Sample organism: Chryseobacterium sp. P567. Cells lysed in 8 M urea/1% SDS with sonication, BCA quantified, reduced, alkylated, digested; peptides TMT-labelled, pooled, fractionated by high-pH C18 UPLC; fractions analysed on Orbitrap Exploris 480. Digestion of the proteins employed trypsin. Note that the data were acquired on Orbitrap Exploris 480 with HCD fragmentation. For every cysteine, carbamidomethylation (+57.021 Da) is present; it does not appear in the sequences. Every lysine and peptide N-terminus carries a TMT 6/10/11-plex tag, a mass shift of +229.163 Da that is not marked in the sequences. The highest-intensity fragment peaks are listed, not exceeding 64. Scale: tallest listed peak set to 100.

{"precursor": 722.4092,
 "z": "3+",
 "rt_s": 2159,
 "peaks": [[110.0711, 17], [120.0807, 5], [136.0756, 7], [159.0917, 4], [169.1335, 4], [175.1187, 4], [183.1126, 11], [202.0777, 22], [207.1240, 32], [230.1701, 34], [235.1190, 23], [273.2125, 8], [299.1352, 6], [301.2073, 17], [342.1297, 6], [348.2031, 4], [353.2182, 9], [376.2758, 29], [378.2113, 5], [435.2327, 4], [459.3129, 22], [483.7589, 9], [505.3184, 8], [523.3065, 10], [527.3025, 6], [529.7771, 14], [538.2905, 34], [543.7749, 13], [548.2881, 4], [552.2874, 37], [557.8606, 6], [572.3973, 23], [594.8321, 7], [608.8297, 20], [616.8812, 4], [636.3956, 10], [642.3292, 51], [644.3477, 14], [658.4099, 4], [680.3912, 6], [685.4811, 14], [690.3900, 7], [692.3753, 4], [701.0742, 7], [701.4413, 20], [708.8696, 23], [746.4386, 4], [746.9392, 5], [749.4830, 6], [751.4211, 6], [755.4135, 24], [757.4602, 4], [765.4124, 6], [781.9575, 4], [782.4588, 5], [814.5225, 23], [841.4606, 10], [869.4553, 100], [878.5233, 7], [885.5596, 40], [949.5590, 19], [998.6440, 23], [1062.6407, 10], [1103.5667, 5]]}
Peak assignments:
- Imm-H, 110.0711
- int(PH-CO), 207.1240
- intact tag, 230.1701
- int(PH), 235.1190
- a1, 273.2125
- b1, 301.2073
- int(PED), 342.1297
- int(PHL), 348.2031
- y1, 376.2758
- y2-CH4SO, 459.3129
- y2, 523.3065
- b3, 527.3025
- b8-NH3^2, 543.7749
- b8^2, 552.2874
- y3-CH4SO, 572.3973
- b9^2, 608.8297
- y3, 636.3956
- b4, 642.3292
- b10^2, 644.3477
- y4-CH4SO, 685.4811
- precursor-CH4SO^3, 701.0742
- b11^2, 708.8696
- y4, 749.4830
- b5, 755.4135
- b12^2, 765.4124
- y5-CH4SO, 814.5225
- a6, 841.4606
- b6, 869.4553
- y5, 878.5233
- y6-CH4SO, 885.5596
- y6, 949.5590
- y7-CH4SO, 998.6440
- y7, 1062.6407
- b8, 1103.5667
Proposed sequence: APEDLNPHLAEIIM(ox)K
How sure: 0.99
Alternatives: none
Elemental formula: C91[13C]8H163N21[15N]2O28S
Calculated mass: 2164.1968 Da
Precursor error: +4.2 ppm
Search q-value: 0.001
From protein: 4-alpha-glucanotransferase (EU348_19770, A0A411DSE1)
Neutral mass: 2164.206 Da